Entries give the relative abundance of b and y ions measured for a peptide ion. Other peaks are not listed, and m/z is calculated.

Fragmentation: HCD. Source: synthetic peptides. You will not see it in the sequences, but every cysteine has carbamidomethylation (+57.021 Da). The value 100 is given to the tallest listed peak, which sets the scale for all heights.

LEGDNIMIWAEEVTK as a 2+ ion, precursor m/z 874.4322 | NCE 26
147.113	5 <y1>
243.134	26 <b2>
248.160	12 <y2>
300.155	5 <b3>
347.229	7 <y3>
415.182	11 <b4>
476.271	10 <y4>
529.225	16 <b5>
605.314	12 <y5>
642.309	26 <b6>
676.351	35 <y6>
753.369	2 <y13(2+)>
773.350	14 <b7>
817.890	4 <y14(2+)>
862.430	93 <y7>
886.434	15 <b8>
975.515	53 <y8>
1072.513	5 <b9>
1106.555	100 <y9>
1143.550	2 <b10>
1219.639	14 <y10>
1272.593	2 <b11>
1333.682	11 <y11>
1401.635	1 <b12>
1448.709	3 <y12>
1505.730	18 <y13>

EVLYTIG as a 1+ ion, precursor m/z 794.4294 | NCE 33
189.123	19 <y2>
229.118	100 <b2>
290.171	8 <y3>
342.202	77 <b3>
453.234	3 <y4>
505.266	12 <b4>
606.313	9 <b5>

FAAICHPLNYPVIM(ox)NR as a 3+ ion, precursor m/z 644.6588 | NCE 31
175.119	10 <y1>
219.113	85 <b2>
289.162	6 <y2>
290.150	29 <b3>
373.205	56 <y6(2+)>
403.234	3 <b4>
436.197	12 <y3>
454.737	5 <y7(2+)>
455.734	3 <b8(2+)>
512.755	6 <b9(2+)>
549.281	42 <y4>
594.287	5 <b10(2+)>
616.826	15 <y10(2+)>
642.813	3 <b11(2+)>
648.350	28 <y5>
685.356	13 <y11(2+)>
692.348	4 <b12(2+)>
700.324	19 <b6>
745.403	100 <y6>
765.371	19 <y12(2+)>
821.913	12 <y13(2+)>
822.407	10 <b14(2+)>
857.432	63 <y14(2+)>
892.950	25 <y15(2+)>
908.466	14 <y7>
910.460	4 <b8>
1022.509	13 <y8>
1024.503	32 <b9>
1135.593	5 <y9>
1187.567	16 <b10>
1232.646	47 <y10>

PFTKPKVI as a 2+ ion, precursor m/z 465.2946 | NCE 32
132.102	36 <y1>
231.170	18 <y2>
245.128	45 <b2>
343.234	11 <y6(2+)>
346.176	19 <b3>
350.213	16 <b6(2+)>
359.265	7 <y3>
399.747	38 <b7(2+)>
416.768	9 <y7(2+)>
456.318	100 <y4>
474.271	11 <b4>
584.413	16 <y5>
685.461	62 <y6>
699.419	8 <b6>
798.487	12 <b7>
832.529	55 <y7>

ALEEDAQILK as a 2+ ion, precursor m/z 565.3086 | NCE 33
147.113	30 <y1>
185.128	60 <b2>
260.197	25 <y2>
314.171	7 <b3>
373.281	22 <y3>
501.340	14 <y4>
529.790	2 <y9(2+)>
558.241	4 <b5>
572.377	32 <y5>
687.404	37 <y6>
757.336	2 <b7>
816.446	62 <y7>
945.489	100 <y8>
1058.573	3 <y9>

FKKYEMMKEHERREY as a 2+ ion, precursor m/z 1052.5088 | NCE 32
276.171	20 <b2>
467.225	33 <y3>
567.329	17 <b4>
623.326	100 <y4>
696.372	16 <b5>
704.827	56 <y10(2+)>
752.369	14 <y5>
827.412	14 <b6>
889.427	78 <y6>
897.451	40 <b13(2+)>
914.927	48 <y13(2+)>
958.453	16 <b7>
961.972	84 <b14(2+)>
978.975	13 <y14(2+)>
1215.590	36 <b9>
1408.646	31 <y10>
1481.692	53 <b11>

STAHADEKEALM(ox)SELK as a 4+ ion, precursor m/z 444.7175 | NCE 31
147.113	70 <y1>
189.087	34 <b2>
260.197	100 <y2>
389.239	5 <y3>
397.183	14 <b4>
468.220	15 <b5>
476.271	78 <y4>
506.249	27 <y13(3+)>
520.736	28 <b10(2+)>
529.928	25 <y14(3+)>
532.786	7 <y9(2+)>
563.610	11 <y15(3+)>
577.278	19 <b11(2+)>
583.247	28 <b6>
623.307	44 <y5>
654.821	6 <y11(2+)>
690.340	28 <y12(2+)>
712.290	14 <b7>
736.391	24 <y6>
758.869	5 <y13(2+)>
807.428	29 <y7>
936.471	20 <y8>